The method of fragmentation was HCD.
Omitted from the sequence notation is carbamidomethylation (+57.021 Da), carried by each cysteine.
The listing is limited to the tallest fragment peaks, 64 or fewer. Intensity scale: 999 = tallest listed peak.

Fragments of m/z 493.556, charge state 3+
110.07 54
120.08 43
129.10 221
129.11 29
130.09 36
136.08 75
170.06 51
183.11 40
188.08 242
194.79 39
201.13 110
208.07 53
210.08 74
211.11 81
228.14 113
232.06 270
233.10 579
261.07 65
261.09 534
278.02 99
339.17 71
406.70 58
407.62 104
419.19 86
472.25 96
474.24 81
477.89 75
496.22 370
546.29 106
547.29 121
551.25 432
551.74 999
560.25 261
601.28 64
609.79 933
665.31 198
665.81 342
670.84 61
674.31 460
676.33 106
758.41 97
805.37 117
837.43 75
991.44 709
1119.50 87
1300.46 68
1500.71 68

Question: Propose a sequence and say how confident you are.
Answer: MEVQGEEEKRED (secure, 99%)

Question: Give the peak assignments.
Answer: 228.14 VQ internal, 233.10 a2, 261.09 b2, 419.19 y3, 496.22 y8²⁺, 547.29 y4, 551.25 y9-H2O²⁺, 551.74 y9-NH3²⁺, 560.25 y9²⁺, 601.28 y10-NH3²⁺, 609.79 y10²⁺, 665.31 y11-H2O²⁺, 674.31 y11²⁺, 676.33 y5, 805.37 y6, 991.44 y8, 1119.50 y9